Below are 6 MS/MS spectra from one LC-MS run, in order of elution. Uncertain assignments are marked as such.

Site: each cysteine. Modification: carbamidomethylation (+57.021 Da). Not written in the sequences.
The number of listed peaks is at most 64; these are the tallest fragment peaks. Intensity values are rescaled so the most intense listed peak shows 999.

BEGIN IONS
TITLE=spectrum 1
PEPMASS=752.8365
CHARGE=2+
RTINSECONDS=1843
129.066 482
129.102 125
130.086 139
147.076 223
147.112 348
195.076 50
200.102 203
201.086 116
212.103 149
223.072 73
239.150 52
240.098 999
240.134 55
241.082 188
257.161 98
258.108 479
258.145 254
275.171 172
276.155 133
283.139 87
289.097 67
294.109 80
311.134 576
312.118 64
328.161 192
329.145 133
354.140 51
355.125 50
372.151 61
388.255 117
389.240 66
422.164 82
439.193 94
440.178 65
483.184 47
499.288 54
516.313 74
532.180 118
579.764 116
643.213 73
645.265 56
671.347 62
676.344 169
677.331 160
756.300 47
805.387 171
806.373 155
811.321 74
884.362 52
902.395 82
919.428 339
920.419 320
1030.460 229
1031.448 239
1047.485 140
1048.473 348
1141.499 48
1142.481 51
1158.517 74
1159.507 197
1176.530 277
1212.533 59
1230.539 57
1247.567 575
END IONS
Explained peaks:
mz,ion
147.112,y1
275.171,y2
388.255,y3
516.313,y4
676.344,y5
805.387,y6
920.419,y7
1048.473,y8
1176.530,y9
1247.567,y10
258.108,b2
329.145,b3
129.102,y1-18
130.086,y1-17
257.161,y2-18
258.145,y2-17
499.288,y4-17
902.395,y7-18
1030.460,y8-18
1031.448,y8-17
1158.517,y9-18
1159.507,y9-17
579.764,y9-18^2
1230.539,y10-17
240.098,b2-18
241.082,b2-17
311.134,b3-18
312.118,b3-17
439.193,b4-18
440.178,b4-17
811.321,b7-18
200.102,internal QA
289.097,internal CQ
328.161,internal QAQ
372.151,internal QQN[Deamidated]
Sequence: EQAQQN[Deamidated]ECQIQK, likely; EQAQQ[Deamidated]NECQIQK, long shot
Localization is not certain.

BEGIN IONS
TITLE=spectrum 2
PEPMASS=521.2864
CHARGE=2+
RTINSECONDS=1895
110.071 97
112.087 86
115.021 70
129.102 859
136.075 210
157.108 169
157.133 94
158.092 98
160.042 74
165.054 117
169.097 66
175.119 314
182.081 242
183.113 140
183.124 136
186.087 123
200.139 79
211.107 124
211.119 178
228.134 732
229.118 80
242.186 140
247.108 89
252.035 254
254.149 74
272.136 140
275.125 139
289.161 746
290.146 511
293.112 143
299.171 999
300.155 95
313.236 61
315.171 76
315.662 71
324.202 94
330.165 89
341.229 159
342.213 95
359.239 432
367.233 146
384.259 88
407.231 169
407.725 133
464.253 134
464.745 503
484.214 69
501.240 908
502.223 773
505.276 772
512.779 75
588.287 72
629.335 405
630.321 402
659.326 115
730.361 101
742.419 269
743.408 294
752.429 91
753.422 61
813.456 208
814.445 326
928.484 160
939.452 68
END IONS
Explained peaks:
mz,ion
175.119,y1
290.146,y2
502.223,y4
630.321,y5
315.662,y5^2
743.408,y6
814.445,y7
407.725,y7^2
928.484,y8
464.745,y8^2
228.134,b2
299.171,b3
752.429,b7
157.108,y1-18
158.092,y1-17
272.136,y2-18
484.214,y4-18
211.107,b2-17
200.139,a2
512.779,precursor-17^2
112.087,imm(R-17)
Sequence: LNALKPDN[Deamidated]R, likely; LN[Deamidated]ALKPDNR, long shot
Localization is not certain.

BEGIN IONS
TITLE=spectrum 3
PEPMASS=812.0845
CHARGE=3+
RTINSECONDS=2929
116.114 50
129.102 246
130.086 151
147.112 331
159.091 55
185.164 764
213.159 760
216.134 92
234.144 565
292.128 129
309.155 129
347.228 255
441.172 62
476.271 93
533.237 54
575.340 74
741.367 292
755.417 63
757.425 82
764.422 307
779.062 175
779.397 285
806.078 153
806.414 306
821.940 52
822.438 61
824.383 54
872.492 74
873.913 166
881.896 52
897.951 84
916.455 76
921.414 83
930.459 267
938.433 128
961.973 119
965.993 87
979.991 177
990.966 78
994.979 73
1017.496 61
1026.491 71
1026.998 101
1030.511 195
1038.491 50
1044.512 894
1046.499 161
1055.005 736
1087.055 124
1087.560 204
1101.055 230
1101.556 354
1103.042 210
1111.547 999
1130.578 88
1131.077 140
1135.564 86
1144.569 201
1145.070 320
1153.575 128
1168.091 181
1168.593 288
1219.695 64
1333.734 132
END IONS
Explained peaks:
mz,ion
147.112,y1
234.144,y2
347.228,y3
476.271,y4
575.340,y5
757.425,y13^2
821.940,y14^2
961.973,y16^2
1026.491,y17^2
1055.005,y18^2
1111.547,y19^2
741.367,y19^3
1168.091,y20^2
779.062,y20^3
213.159,b2
921.414,b8
824.383,b14^2
873.913,b15^2
930.459,b16^2
979.991,b17^2
1044.512,b18^2
1101.055,b19^2
1144.569,b20^2
129.102,y1-18
130.086,y1-17
216.134,y2-18
1017.496,y17-18^2
1046.499,y18-17^2
1103.042,y19-17^2
1135.564,b20-18^2
185.164,a2
806.078,precursor-18^3
806.414,precursor-17^3
779.397,y20^3 isotope
822.438,y14^2 isotope
1026.998,y17^2 isotope
1101.556,b19^2 isotope
1145.070,b20^2 isotope
1168.593,y20^2 isotope
Sequence: VLLGEEEEQRQQEGVIVELSK and a sodium ion in place of a proton (+21.982 Da), position not fixed by the fragments, very likely

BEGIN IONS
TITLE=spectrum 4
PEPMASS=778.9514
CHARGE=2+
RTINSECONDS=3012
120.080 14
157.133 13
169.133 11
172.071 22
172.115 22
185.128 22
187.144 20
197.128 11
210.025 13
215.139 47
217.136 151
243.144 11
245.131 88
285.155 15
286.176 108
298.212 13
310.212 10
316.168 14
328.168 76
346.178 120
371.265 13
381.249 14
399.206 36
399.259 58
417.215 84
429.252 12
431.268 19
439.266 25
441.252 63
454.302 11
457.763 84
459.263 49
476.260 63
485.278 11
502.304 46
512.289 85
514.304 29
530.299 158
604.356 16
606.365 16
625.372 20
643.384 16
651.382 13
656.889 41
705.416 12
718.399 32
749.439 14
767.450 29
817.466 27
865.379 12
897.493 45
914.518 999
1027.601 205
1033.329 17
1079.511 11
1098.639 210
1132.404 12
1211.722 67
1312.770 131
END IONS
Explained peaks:
mz,ion
476.260,y4
604.356,y5
718.399,y6
817.466,y7
914.518,y8
457.763,y8^2
1027.601,y9
514.304,y9^2
1098.639,y10
1211.722,y11
606.365,y11^2
1312.770,y12
656.889,y12^2
245.131,b2
346.178,b3
459.263,b4
530.299,b5
643.384,b6
897.493,y8-17
328.168,b3-18
441.252,b4-18
512.289,b5-18
625.372,b6-18
217.136,a2
431.268,a4
502.304,a5
157.133,internal LA-28
169.133,internal PV-28
185.128,internal LA
187.144,internal IT-28
197.128,internal PV
215.139,internal IT
243.144,internal NK
286.176,internal TLA
298.212,internal LAI
310.212,internal IPV
381.249,internal AIPV
399.259,internal ITLA
439.266,internal PVNK
120.080,imm(F)
Sequence: MITLAIPVNKPGRF, near certain

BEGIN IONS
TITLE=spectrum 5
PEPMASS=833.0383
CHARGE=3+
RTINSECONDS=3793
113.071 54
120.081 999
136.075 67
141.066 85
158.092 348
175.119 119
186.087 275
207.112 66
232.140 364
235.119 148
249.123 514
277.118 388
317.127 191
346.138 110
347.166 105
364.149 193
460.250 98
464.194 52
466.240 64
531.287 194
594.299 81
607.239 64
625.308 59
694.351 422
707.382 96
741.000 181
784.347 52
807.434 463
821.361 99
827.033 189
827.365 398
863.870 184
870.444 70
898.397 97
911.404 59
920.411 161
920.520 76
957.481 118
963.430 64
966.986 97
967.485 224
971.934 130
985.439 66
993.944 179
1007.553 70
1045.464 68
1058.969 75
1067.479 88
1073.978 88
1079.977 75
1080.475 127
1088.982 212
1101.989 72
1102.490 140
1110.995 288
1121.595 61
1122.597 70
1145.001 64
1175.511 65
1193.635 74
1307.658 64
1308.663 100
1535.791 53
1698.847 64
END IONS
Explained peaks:
mz,ion
175.119,y1
466.240,y4
594.299,y5
707.382,y6
870.444,y7
957.481,y8
863.870,y15^2
920.411,y16^2
993.944,y17^2
1067.479,y18^2
1110.995,y19^2
741.000,y19^3
1175.511,y20^2
277.118,b2
364.149,b3
158.092,y1-17
911.404,y16-18^2
985.439,y17-17^2
1058.969,y18-17^2
1101.989,y19-18^2
1102.490,y19-17^2
346.138,b3-18
249.123,a2
827.033,precursor-18^3
827.365,precursor-17^3
186.087,internal QG
120.081,imm(F)
136.075,imm(Y)
Sequence: FESFFLSSTEAQQSYLQGFSR, carrying a potassium ion in place of a proton (+37.956 Da) at an undetermined site, very likely

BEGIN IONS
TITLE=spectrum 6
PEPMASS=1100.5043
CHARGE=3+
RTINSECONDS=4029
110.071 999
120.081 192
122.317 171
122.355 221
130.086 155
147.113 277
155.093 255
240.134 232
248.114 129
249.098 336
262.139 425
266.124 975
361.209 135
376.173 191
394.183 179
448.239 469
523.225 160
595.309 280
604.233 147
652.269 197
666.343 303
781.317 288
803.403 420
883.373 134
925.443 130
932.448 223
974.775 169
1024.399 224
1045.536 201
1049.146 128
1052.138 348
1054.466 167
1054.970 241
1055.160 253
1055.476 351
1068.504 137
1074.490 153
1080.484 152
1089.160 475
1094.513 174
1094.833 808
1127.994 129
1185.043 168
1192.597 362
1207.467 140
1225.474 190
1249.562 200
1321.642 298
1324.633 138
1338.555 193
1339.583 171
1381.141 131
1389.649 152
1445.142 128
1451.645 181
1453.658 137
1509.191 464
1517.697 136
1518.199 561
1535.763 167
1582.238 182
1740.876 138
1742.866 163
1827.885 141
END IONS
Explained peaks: none made
Sequence: not identified

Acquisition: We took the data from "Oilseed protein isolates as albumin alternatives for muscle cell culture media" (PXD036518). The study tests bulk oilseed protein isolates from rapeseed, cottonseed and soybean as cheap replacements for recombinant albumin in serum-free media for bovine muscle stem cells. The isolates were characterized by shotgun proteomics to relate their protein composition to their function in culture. Digestion of the proteins employed trypsin. Peptides were fragmented with HCD and the spectra were recorded on Orbitrap Exploris 480.